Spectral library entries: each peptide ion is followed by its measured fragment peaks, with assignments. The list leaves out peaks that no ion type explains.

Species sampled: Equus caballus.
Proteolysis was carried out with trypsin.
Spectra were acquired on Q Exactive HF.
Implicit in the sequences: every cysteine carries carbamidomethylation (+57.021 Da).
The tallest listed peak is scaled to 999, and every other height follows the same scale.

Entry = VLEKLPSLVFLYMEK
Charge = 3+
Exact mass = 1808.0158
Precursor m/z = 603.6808
# m/z (Th)	Relative intensity	ion
130.087	492	y1-NH3
136.076	774	imm(Y)
147.113	613	y1
173.129	130	int. SL-CO
183.113	156	int. SL-H2O
185.166	999	a2
201.124	258	int. SL
213.160	494	b2
215.140	165	int. LE-CO
233.165	455	int. FL-CO
243.135	159	int. LE
247.145	192	int. VF
258.145	824	y2-H2O
261.160	581	int. FL
276.156	543	y2
277.155	190	int. LY
298.177	242	int. LPS
342.202	105	b3
371.228	439	int. LEK
407.196	489	y3
424.224	524	int. FLY
470.302	110	b4
565.371	133	b5-H2O
570.260	771	y4
583.381	493	b5
683.342	457	y5
749.457	203	b7-H2O
767.466	243	b7
830.412	555	y6
880.550	397	b8
929.484	199	y7
Reliability: 99%

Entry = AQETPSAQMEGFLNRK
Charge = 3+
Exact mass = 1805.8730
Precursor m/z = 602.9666
# m/z (Th)	Relative intensity	ion
130.087	143	y1-NH3
131.082	52	int. SA-CO
147.113	239	y1
157.098	210	int. PS-CO
159.077	106	int. SA
167.082	349	int. PS-H2O
171.113	123	int. TP-CO
172.108	45	a2
181.098	46	int. TP-H2O
183.077	749	b2-NH3
185.093	465	int. PS
187.072	46	int. EG
199.108	133	int. TP
200.104	999	b2
228.135	81	int. LN
230.115	87	int. QE-CO
238.119	267	int. PSA-H2O
256.130	191	int. PSA
258.110	94	int. QE
287.136	77	int. SAQ
312.120	46	b3-NH3
329.147	143	b3
384.188	358	int. PSAQ
400.232	48	y3-NH3
417.259	198	y3
530.343	306	y4
531.305	52	int. FLNR
596.269	81	b6-H2O
597.310	45	y10++
677.409	89	y5
680.841	90	y12-NH3++
689.354	271	y12++
734.433	742	y6
845.463	92	y7-H2O
863.476	599	y7
977.490	96	y8-NH3
994.517	702	y8
1105.551	117	y9-NH3
1122.574	317	y9
1193.613	257	y10
1263.617	98	y11-NH3
1280.642	281	y11
1377.708	169	y12
Reliability: 99%

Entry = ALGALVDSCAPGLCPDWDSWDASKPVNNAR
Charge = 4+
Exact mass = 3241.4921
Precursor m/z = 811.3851
# m/z (Th)	Relative intensity	ion
133.043	270	imm(C(cam))
155.082	246	int. PG
157.134	189	a2
159.092	237	imm(W)
171.113	21	int. LG
175.119	108	y1
185.093	58	int. PD-CO
185.129	112	b2
197.129	41	int. PV
213.087	178	int. PD
216.135	55	int. SK
226.119	18	int. APG
242.151	271	b3
246.156	22	y2
258.091	38	int. CP
268.166	178	int. PGL
274.120	63	int. LC
285.193	138	a4
302.114	86	int. DW
311.172	22	int. PVN
313.187	202	b4
339.204	39	int. APGL
341.219	24	int. GALV
355.235	18	int. LGAL
360.199	23	y3
371.136	46	int. WDS-H2O
371.173	19	int. LCP
373.119	84	int. CPD
389.146	66	int. WDS
398.277	66	a5
399.167	59	int. PDW
412.257	56	int. SKPV
426.273	99	b5
428.197	162	int. PGLC
434.133	21	int. DSCA
474.243	79	y4
497.346	45	a6
504.174	39	int. DWDS
514.195	191	int. PDWD
525.341	84	b6
573.311	52	y5
601.227	44	int. PDWDS
640.277	44	int. PGLCPD
640.369	18	b7
653.339	59	y6-NH3
670.365	999	y6
672.837	53	y12++
727.400	20	b8
798.458	133	y7
823.390	49	y14++
880.905	62	y15++
885.493	190	y8
929.429	139	y16++
956.531	268	y9
1054.526	19	y10-NH3
1071.558	249	y10
1112.544	84	b12
1257.632	99	y11
1344.669	134	y12
1459.697	82	y13
1645.762	18	y14
1857.845	41	y16
1858.846	58	y16 isotope
Reliability: 99%

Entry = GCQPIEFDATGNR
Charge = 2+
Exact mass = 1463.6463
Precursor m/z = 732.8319
# m/z (Th)	Relative intensity	ion
133.044	77	imm(C(cam))
158.093	67	y1-NH3
175.120	623	y1
218.060	365	b2
346.118	53	b3
518.268	473	y5
633.297	122	y6
780.363	273	y7
909.409	481	y8
1022.489	223	y9
1102.531	58	y10-NH3
1119.549	999	y10
Reliability: 99%